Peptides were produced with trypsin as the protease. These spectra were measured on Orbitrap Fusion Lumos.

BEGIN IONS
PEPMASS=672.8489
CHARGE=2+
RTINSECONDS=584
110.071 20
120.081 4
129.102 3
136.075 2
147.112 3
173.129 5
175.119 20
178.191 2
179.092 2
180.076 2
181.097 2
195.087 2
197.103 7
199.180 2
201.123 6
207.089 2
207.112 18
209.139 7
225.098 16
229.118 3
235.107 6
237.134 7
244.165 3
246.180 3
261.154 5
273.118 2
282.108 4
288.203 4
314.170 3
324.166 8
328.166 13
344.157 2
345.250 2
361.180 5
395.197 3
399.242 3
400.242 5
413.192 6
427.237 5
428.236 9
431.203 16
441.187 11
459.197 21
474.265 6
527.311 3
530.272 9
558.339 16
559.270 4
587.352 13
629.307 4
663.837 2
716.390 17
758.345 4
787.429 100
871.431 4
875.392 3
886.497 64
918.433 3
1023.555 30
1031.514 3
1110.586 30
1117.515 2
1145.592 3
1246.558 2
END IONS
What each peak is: y1 +R = 175.119; y3 +AD = 361.180; y4 +L = 474.265; y5 +L = 587.352; y6 +E = 716.390; y7 +A = 787.429; y8 +V = 886.497; y9 +H = 1023.555; y10 +S = 1110.586; b2 +SF = 235.107; b4 +SH = 459.197; b6 +VA = 629.307; b7 +E = 758.345; b8 +L = 871.431; y2-NH3 = 273.118; y3-NH3 = 344.157; b4-H2O = 441.187; a2 = 207.112; a4 = 431.203; prec-H2O 2+ = 663.837; SH-CO internal = 197.103; SH-H2O internal = 207.089; HV-CO internal = 209.139; SH internal = 225.098; HV internal = 237.134; AEL internal = 314.170; SHV internal = 324.166; imm(H) = 110.071; imm(F) = 120.081
Top hit: SFSHVAELLADR
Match confidence: very strong, 99%
Monoisotopic mass: 1343.6834 Da; Matched intensity: 75%; Residues whose order the peaks leave open: S1-F2, A10-D11